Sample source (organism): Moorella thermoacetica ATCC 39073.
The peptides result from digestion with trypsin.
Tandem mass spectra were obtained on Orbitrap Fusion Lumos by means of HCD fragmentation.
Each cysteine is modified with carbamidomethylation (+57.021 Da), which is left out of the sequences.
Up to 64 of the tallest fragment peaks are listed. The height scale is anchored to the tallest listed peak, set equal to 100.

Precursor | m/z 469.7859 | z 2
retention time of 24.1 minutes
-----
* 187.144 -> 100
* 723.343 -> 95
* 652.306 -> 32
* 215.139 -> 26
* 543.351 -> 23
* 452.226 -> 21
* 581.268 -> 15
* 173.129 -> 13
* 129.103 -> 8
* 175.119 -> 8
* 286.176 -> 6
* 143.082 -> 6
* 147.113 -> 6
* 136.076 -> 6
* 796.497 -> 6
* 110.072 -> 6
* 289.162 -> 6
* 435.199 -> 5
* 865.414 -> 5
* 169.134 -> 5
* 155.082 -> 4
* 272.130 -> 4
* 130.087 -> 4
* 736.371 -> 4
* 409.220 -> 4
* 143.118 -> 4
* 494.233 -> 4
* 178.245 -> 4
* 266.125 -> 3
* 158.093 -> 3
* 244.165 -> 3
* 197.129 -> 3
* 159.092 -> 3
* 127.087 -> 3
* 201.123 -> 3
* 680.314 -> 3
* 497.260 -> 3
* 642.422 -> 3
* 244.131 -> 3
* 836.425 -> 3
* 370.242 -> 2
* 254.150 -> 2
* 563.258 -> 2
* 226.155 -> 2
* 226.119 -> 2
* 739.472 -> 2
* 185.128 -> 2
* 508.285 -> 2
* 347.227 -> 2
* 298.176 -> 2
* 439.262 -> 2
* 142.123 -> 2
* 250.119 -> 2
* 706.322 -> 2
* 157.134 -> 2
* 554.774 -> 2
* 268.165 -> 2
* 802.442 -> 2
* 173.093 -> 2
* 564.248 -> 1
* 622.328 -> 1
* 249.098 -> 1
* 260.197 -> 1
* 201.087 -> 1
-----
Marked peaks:
* 543.35 = y5
* 129.10 = y1-H2O
* 143.08 = b2
* 147.11 = y1
* 796.50 = y8
* 130.09 = y1-NH3
* 642.42 = y6
* 370.24 = y7^2
* 739.47 = y7
* 347.23 = y3
Matches: {"AAGPVPVTVK": "90%"}
Mods: none
Calculated mass: 937.5597 Da
Share of listed intensity explained: 12%
Bond coverage: 6 of 9
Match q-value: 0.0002
Order not fixed by the main ion series: P6-V7, T8-V9
Further peaks fit a co-eluting peptide: TLAAEYGGR [z=2] - y1 175.12, b2 215.14, b3 286.18, y3 289.16, y4 452.23, y5 581.27, y6 652.31, y7 723.34, y8 836.43